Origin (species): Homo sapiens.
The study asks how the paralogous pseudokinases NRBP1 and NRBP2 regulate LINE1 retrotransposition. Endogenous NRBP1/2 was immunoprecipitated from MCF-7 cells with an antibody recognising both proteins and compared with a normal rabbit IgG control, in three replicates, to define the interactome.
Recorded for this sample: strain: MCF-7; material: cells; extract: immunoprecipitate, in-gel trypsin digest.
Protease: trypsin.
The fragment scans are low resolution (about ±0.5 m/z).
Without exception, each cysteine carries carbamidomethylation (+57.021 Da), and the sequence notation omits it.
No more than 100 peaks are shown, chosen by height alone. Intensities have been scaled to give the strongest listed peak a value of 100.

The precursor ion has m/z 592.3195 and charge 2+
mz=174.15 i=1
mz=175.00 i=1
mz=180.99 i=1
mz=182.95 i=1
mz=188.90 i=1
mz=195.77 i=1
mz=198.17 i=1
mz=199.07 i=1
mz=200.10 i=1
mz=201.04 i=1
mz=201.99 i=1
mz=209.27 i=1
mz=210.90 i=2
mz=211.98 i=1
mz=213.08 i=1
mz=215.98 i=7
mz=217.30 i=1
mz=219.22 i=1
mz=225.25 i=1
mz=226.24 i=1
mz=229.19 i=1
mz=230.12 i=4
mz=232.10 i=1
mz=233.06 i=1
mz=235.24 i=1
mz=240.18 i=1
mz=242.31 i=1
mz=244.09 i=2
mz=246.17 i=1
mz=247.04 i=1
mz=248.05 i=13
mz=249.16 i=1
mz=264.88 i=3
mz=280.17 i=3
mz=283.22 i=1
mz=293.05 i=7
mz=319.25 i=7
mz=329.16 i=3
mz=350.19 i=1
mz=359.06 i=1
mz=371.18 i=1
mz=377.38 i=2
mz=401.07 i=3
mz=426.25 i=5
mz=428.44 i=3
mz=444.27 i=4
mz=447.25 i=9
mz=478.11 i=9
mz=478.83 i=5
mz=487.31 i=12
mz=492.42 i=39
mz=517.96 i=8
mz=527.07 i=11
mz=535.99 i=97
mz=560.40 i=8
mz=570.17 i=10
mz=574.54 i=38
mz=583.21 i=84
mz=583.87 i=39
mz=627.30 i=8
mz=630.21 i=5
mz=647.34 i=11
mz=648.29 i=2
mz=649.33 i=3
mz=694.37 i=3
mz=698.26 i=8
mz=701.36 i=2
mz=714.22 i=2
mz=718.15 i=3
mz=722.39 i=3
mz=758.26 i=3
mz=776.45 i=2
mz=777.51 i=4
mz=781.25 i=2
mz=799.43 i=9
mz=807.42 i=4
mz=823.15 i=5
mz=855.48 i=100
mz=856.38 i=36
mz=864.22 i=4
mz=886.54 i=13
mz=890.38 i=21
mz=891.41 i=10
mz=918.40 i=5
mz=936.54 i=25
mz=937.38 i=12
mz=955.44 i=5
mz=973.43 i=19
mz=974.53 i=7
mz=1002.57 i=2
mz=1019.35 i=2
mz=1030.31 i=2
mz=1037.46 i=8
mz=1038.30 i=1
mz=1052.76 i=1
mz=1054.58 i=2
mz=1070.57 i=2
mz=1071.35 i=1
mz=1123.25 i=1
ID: LPSSTAHLETK [high]
Formula: C51H86N14O18
Precursor error: -0.0 ppm
Share of listed intensity explained: 44%
Bond coverage: 10 of 10
Protein match: Zinc finger protein castor homolog 1 (CASZ1, Q86V15)
Residues: 278-288
Taxon: Homo sapiens
Order not shown by the fragments: none
Marked peaks:
m/z 248.05: y2 +TK
m/z 627.30: y5 +HLE
m/z 698.26: y6 +A
m/z 799.43: y7 +T
m/z 886.54: y8 +S
m/z 973.43: y9 +S
m/z 487.31: y9²⁺
m/z 1070.57: y10 +P
m/z 535.99: y10²⁺
m/z 210.90: b2 +LP
m/z 694.37: b7
m/z 807.42: b8 +L
m/z 936.54: b9 +E
m/z 1037.46: b10 +T
m/z 230.12: y2-H2O
m/z 781.25: y7-H2O
m/z 955.44: y9-H2O
m/z 478.11: y9-H2O²⁺
m/z 280.17: b3-H2O
m/z 918.40: b9-H2O
m/z 1019.35: b10-H2O
m/z 583.21: parent-H2O²⁺
m/z 937.38: b9 iso1
m/z 974.53: y9 iso1
m/z 1038.30: b10 iso1